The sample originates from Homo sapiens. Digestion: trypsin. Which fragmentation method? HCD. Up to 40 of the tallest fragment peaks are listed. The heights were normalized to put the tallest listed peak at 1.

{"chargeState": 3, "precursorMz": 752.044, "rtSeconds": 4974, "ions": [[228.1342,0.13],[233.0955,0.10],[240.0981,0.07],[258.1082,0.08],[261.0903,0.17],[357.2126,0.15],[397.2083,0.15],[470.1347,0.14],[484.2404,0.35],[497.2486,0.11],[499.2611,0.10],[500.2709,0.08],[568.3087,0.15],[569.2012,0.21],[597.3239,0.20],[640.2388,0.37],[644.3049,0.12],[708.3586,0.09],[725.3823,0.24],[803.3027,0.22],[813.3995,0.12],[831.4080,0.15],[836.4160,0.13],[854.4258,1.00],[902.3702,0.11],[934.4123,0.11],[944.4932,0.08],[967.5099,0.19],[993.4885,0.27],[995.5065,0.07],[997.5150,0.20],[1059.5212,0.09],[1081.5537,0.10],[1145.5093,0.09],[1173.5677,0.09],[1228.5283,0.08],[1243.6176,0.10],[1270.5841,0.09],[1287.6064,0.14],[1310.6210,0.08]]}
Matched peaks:
* 397.2083 = y3 +SYK
* 484.2404 = y4 +S
* 597.3239 = y5 +I
* 725.3823 = y6 +Q
* 854.4258 = y7 +E
* 967.5099 = y8 +I
* 1081.5537 = y9 +N
* 1310.6210 = y11 +DN
* 500.2709 = b4
* 831.4080 = b7 +TTE
* 944.4932 = b8 +I
* 1059.5212 = b9 +D
* 1173.5677 = b10 +N
* 1287.6064 = b11 +N
* 644.3049 = b11²⁺
* 708.3586 = y6-NH3
* 836.4160 = y7-H2O
* 813.3995 = b7-H2O
* 1270.5841 = b11-NH3
* 228.1342 = NI internal
* 240.0981 = EQ-H2O internal
* 258.1082 = EQ internal
Hits:
* [Acetyl]-SKELTTEIDNNIEQISSYK (near certain, 99%)
Mods: acetylation on the N-terminus
Molecular formula: C96H156N24O38
Cleavages seen: 11 of 18
Taxon: Homo sapiens
Neutral mass: 2253.110 Da